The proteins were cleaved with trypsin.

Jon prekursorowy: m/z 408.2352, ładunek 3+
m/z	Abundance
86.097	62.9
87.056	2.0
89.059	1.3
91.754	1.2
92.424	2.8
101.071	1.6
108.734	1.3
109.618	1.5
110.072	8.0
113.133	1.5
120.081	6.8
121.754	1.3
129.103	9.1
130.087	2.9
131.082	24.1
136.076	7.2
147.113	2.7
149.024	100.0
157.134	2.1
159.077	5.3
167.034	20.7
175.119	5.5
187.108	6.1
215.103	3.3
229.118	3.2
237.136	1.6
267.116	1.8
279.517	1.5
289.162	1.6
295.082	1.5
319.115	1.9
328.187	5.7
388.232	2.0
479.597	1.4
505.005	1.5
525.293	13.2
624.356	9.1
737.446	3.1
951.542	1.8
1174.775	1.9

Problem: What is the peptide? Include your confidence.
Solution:
1. SAIDVIVHVNR (0.99)

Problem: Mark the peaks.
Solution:
86.097: L/I immonium
87.056: N immonium
110.072: H immonium
131.082: a2+
159.077: b2+
175.119: y1+
187.108: internal DV-CO
215.103: internal DV
229.118: internal ID
237.136: internal VH
289.162: y2+
328.187: internal IDV
388.232: y3+
525.293: y4+
624.356: y5+
737.446: y6+
951.542: y8+

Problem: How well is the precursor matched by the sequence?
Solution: A theoretical m/z of 408.2349 puts the error at +0.7 ppm.

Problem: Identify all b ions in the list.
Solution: b2.

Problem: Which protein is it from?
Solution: Type II/IV secretion system ATPase subunit (RGC53_06875, A0AAW8XFG8, Helicobacter pylori), residues 278 to 288 (not unique: other genes encoding it, 34).

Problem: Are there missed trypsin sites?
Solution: It has none.